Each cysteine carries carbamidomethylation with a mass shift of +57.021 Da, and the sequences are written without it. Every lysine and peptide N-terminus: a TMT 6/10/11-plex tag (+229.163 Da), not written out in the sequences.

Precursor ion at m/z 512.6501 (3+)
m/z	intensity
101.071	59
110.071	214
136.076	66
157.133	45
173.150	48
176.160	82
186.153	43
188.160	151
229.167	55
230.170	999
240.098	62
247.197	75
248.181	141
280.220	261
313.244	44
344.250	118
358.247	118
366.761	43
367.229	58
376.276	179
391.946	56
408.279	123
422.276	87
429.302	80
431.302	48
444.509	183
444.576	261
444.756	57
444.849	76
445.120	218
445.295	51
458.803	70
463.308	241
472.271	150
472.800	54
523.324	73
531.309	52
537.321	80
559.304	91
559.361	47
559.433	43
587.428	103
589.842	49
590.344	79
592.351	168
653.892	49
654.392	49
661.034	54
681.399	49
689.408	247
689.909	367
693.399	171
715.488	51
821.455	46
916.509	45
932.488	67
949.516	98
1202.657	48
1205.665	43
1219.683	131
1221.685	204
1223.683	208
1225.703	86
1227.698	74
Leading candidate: KQQTESK
Certainty: 99%
PTMs: only the fixed ones; Formula: C58[13C]12H121N14[15N]3O20; Mass error: -0.2 ppm; Matched intensity: 35%; Cleavages seen: 6 of 6; Species: Homo sapiens; Precursor neutral mass: 1534.928 Da; Peptide ends: one end was not made by the enzyme
Annotation:
101.071: imm. Q
230.170: cleaved tag
358.247: b2(2+)
376.276: y1
422.276: b3(2+)
445.295: y2-H2O
463.308: y2
472.800: b4(2+)
537.321: b5(2+)
559.433: a1
587.428: b1
592.351: y3
693.399: y4
715.488: b2
821.455: y5
932.488: y6-NH3
949.516: y6

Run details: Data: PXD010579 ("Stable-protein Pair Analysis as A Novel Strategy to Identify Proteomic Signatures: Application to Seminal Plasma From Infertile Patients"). The specimen is from Homo sapiens. Experimental condition: material: seminal plasma. Peptides were produced with trypsin as the protease. Instrument = LTQ Orbitrap Velos; fragmentation = HCD.